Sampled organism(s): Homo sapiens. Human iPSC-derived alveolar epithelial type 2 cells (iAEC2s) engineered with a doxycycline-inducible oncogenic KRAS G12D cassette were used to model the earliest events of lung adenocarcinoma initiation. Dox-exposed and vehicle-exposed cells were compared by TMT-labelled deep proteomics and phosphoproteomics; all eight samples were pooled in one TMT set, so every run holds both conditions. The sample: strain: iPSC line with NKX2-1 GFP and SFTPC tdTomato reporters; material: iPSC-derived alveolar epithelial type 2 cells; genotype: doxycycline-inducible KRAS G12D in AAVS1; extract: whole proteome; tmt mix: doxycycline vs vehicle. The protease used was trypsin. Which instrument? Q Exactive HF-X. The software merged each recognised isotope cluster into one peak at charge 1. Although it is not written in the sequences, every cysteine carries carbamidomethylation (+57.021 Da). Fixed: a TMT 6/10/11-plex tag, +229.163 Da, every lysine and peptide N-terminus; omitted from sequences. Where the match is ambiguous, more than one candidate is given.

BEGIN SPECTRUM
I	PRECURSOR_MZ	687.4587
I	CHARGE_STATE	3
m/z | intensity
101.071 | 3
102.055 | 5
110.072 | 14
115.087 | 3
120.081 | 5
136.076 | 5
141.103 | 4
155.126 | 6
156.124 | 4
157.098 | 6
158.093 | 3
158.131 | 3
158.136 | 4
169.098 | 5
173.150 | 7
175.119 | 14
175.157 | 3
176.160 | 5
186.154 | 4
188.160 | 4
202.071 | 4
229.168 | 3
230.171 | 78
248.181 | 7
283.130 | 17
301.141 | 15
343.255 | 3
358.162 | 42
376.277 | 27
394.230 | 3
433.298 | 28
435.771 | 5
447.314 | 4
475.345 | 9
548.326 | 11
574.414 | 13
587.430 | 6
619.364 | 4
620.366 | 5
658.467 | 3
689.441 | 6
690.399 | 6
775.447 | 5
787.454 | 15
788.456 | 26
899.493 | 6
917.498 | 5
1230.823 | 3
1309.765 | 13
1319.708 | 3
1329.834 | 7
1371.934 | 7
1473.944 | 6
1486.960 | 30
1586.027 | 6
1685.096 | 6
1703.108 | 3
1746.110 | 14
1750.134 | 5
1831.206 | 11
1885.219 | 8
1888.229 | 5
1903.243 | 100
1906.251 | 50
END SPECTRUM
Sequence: KAATALKDVVK
Certainty: 99%
Chemical formula: C83[13C]16H174N18[15N]4O23
Intensity explained: 27%
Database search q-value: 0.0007
Protein match: Protein disulfide-isomerase A6 (PDIA6, Q15084)
Order taken from the database: A3-T4, A5-K7
What each peak is: 230.171 (cleaved tag), 376.277 (y_1+), 475.345 (y_2+), 574.414 (y_3+), 587.430 (b_1+), 658.467 (b_2+), 689.441 (y_4+), 1230.823 (y_7+), 1371.934 (b_7+), 1473.944 (y_10+), 1486.960 (b_8+), 1586.027 (b_9+), 1685.096 (b_10+)